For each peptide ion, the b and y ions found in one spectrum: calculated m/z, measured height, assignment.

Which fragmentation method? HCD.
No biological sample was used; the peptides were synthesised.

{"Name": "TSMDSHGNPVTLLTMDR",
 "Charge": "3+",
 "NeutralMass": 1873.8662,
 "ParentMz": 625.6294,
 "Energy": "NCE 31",
 "peaks": {"175.119": [1500, "y1"],"189.087": [1100, "b2"],"290.146": [200, "y2"],"415.659": [1600, "b8++"],"421.186": [1000, "y3"],"464.185": [1200, "b9++"],"513.719": [400, "b10++"],"522.234": [4699, "y4"],"564.243": [800, "b11++"],"635.318": [4599, "y5"],"659.245": [200, "b6"],"677.351": [300, "y12++"],"716.267": [300, "b7"],"720.867": [200, "y13++"],"748.402": [2600, "y6"],"778.380": [200, "y14++"],"830.310": [6098, "b8"],"843.901": [600, "y15++"],"849.450": [9999, "y7"],"887.417": [400, "y16++"],"927.362": [200, "b9"],"948.518": [200, "y8"],"1026.431": [700, "b10"],"1045.571": [800, "y9"],"1127.479": [300, "b11"],"1159.614": [100, "y10"],"1216.635": [200, "y11"],"1240.563": [200, "b12"]}}

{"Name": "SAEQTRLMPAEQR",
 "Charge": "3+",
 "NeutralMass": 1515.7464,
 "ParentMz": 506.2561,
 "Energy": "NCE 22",
 "peaks": {"159.076": [1600, "b2"],"288.119": [400, "b3"],"300.659": [4399, "y5++"],"303.178": [300, "y2"],"337.167": [800, "b6++"],"366.179": [300, "y6++"],"393.709": [1899, "b7++"],"416.178": [100, "b4"],"432.220": [300, "y3"],"459.229": [1700, "b8++"],"500.771": [300, "y8++"],"503.257": [600, "y4"],"507.755": [200, "b9++"],"551.295": [1200, "y9++"],"600.310": [9999, "y5"],"615.325": [2500, "y10++"],"671.825": [200, "b12++"],"673.326": [800, "b6"],"679.846": [8100, "y11++"],"715.364": [900, "y12++"],"731.350": [400, "y6"],"786.410": [2900, "b7"],"844.435": [200, "y7"],"917.451": [1899, "b8"]}}

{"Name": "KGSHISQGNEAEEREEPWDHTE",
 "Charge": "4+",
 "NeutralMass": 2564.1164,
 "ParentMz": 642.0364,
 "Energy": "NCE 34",
 "peaks": {"148.060": [1100, "y1"],"186.124": [200, "b2"],"205.611": [900, "b4++"],"249.108": [3401, "y2"],"262.153": [900, "b5++"],"273.156": [200, "b3"],"305.669": [2400, "b6++"],"369.698": [1200, "b7++"],"386.167": [3701, "y3"],"392.667": [800, "y6++"],"398.209": [1300, "b8++"],"400.176": [300, "y9+++"],"410.215": [9999, "b4"],"455.230": [1500, "b9++"],"501.194": [1500, "y4"],"519.752": [1400, "b10++"],"523.299": [2700, "b5"],"555.270": [300, "b11++"],"594.607": [200, "b16+++"],"599.760": [400, "y9++"],"610.331": [1300, "b6"],"619.792": [100, "b12++"],"664.281": [1600, "y10++"],"687.273": [500, "y5"],"719.310": [200, "y18+++"],"727.326": [100, "b19+++"],"728.802": [1400, "y11++"],"738.389": [500, "b7"],"764.321": [2900, "y12++"],"784.326": [2300, "y6"],"813.014": [400, "y21+++"],"828.842": [1200, "y13++"],"885.864": [700, "y14++"],"891.406": [600, "b16++"],"909.454": [400, "b9"],"913.369": [200, "y7"],"914.374": [2099, "y15++"],"978.404": [300, "y16++"],"1021.920": [800, "y17++"],"1090.486": [400, "b19++"]}}

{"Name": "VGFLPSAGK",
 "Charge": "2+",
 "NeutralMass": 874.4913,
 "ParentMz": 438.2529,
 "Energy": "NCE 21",
 "peaks": {"157.097": [2600, "b2"],"204.134": [200, "y2"],"230.132": [200, "y5++"],"275.171": [200, "y3"],"304.166": [3899, "b3"],"360.208": [1200, "y7++"],"362.203": [200, "y4"],"388.719": [100, "y8++"],"417.250": [1200, "b4"],"459.256": [9999, "y5"],"572.340": [3000, "y6"],"719.409": [3601, "y7"],"776.430": [6401, "y8"]}}

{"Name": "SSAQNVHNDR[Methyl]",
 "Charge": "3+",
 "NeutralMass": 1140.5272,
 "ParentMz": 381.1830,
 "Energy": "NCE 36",
 "peaks": {"175.071": [2199, "b2"],"189.135": [8900, "y1"],"278.135": [5000, "y4++"],"304.162": [1600, "y2"],"327.670": [700, "y5++"],"384.691": [300, "y6++"],"418.204": [7001, "y3"],"555.263": [9999, "y4"],"654.332": [3501, "y5"],"768.375": [3999, "y6"],"896.433": [300, "y7"]}}